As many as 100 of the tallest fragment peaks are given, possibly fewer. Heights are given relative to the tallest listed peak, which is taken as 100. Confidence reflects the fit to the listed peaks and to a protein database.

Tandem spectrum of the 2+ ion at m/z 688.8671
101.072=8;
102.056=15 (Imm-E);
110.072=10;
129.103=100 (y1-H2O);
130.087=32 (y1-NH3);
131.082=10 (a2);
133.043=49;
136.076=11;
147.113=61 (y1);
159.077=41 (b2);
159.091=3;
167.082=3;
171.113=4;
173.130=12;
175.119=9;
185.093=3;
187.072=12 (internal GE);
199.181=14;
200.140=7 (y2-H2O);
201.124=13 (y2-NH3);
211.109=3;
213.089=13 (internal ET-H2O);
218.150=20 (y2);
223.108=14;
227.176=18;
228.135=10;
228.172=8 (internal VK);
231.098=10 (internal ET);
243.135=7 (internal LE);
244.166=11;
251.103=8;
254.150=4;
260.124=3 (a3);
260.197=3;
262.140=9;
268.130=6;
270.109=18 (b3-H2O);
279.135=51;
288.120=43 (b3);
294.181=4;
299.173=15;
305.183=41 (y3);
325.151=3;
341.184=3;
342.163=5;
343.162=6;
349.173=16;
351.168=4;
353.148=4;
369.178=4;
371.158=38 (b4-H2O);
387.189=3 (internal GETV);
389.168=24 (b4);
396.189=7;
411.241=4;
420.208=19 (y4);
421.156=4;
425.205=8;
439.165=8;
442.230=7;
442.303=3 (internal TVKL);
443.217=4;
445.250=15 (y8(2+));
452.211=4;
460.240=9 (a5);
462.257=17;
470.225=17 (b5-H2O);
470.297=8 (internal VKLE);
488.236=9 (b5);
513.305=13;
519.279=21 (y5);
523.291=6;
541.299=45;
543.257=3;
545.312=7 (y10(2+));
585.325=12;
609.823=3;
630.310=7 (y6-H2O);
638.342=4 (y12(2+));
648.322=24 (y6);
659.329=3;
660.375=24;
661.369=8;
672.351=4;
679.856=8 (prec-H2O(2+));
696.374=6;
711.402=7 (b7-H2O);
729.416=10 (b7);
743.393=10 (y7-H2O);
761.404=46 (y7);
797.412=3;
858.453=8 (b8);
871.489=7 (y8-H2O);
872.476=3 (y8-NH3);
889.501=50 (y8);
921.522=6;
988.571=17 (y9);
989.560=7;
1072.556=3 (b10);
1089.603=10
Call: TGETVKLEVDSAK [firm, 99%]
Modified residues: none | Elemental formula: C58H101N15O23 | Monoisotopic mass: 1375.7195 Da | Bonds covered: 12 of 12 | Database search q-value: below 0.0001 | Neutral mass: 1375.720 Da | Residues the ladder does not order: none

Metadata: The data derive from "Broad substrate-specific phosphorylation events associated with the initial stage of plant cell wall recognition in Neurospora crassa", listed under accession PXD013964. Material from Neurospora crassa was analysed. Sample conditions: strain: FGSC 2489; genotype: wild type; medium: Vogel's salts, pre-grown on 2% sucrose; treatment: D-xylose; dose: 2 mM; time: 2 minute. Digestion enzyme: trypsin. MS used: Q Exactive.